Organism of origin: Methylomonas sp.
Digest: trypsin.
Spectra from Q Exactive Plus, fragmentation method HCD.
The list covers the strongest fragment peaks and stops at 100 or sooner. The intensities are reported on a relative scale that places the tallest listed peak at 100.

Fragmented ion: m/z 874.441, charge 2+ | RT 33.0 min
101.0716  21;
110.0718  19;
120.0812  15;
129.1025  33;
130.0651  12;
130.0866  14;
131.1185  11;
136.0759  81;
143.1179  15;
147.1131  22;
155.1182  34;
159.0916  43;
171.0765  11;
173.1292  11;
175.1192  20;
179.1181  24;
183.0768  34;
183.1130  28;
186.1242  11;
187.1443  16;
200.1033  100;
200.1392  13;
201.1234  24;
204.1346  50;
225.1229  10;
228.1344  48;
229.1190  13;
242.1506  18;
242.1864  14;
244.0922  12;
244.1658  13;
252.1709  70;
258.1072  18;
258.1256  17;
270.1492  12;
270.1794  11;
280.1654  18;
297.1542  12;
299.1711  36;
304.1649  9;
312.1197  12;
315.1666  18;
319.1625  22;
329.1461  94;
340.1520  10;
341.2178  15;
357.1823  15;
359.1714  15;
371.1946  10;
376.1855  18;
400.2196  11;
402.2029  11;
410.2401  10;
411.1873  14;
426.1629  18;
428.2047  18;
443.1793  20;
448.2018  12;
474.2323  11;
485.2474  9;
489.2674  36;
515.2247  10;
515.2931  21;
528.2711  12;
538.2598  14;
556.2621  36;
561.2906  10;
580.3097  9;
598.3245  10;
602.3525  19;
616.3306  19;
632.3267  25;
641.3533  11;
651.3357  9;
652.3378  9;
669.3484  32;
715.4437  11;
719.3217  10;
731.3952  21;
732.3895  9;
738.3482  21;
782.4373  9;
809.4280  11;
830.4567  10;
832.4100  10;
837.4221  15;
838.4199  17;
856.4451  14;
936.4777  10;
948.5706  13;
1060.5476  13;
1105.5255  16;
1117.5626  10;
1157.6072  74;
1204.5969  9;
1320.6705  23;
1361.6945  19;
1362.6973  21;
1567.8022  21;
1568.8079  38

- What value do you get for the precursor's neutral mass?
  The calculation (m/z − 1.00728) × 2 returns 1746.867 Da.

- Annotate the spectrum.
  immonium Q 101.0716, y1-H2O 129.1025, y1-NH3 130.0866, immonium Y 136.0759, y1 147.1131, b2-NH3 183.0768, y2-H2O 186.1242, b2 200.1033, y2 204.1346, b3-NH3 312.1197, y3 319.1625, b3 329.1461, y4 376.1855, b4-NH3 411.1873, int. PSEE 443.1793, y5 489.2674, int. PSEEL 556.2621, y6 602.3525, int. PSEELI 669.3484, y10 1060.5476, y11 1157.6072, y12 1320.6705

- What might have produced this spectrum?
  AQEVYPSEELILGN[Deamidated]GK, probability 0.99

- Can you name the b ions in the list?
  b2 and b3.

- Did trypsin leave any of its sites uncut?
  Count: 0.

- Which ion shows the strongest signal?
  mz=200.1033; ion=b2; description=the first 2 residues (AQ), charge 1+

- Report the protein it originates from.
  CRISPR-associated protein Csy3 (A1507_15425, A0A177N915, Methylomonas koyamae), residues 220 to 235 (shared; other genes: 1).